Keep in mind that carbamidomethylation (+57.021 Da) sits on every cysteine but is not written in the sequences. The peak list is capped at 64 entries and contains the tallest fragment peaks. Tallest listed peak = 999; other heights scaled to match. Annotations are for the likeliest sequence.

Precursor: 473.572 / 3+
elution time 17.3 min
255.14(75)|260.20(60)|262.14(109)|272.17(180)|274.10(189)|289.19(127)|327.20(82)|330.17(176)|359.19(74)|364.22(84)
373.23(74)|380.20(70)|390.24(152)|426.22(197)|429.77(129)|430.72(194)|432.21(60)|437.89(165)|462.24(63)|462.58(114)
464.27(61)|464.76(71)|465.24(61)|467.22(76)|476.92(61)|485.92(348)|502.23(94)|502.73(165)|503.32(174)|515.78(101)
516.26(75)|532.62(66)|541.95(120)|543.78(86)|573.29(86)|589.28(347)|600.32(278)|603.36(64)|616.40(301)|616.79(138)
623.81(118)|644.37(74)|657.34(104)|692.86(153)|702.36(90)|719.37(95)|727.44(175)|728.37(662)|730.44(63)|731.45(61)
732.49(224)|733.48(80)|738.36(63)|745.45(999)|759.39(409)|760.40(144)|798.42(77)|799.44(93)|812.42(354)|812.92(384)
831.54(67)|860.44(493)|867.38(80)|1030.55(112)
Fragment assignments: int TDG (274.10), y6 2+ (380.20), y3 (426.22), y7 2+ (430.72), y9 2+ (515.78), y10 2+ (573.29), y4 (589.28), y11 2+ (623.81), y5 (702.36), y6 (759.39), b9-H2O (812.42), y7 (860.44), y9 (1030.55)
Shortlist:
* ATTDGLTGLYNHR (almost certain, 99%)
Modifications: none; Formula: C60H95N19O21; Monoisotopic mass: 1417.6950 Da; Matched intensity: 27%; Bonds covered: 8 of 12; Protein's organism: Myxococcus xanthus; Observed mass: 1417.694 Da; Stretches of unproven order: A1-T2, G5-L6, N11-R13

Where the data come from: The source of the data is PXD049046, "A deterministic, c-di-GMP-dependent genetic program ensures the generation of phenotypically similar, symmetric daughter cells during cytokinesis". The sample is from Myxococcus xanthus. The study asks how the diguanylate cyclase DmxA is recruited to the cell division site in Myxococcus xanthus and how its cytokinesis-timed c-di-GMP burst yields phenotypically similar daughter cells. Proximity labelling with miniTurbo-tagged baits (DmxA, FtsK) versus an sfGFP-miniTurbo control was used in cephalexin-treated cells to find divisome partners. Conditions of this sample: material: cells; treatment: biotin 100 µM and cephalexin 35 µg/ml; time: 4 h; medium: 1% CTT liquid medium; extract: streptavidin enrichment of biotinylated proteins, on-bead tryptic digest. Enzyme used for proteolysis: trypsin. Fragment spectra were generated by HCD and measured on Orbitrap Exploris 480.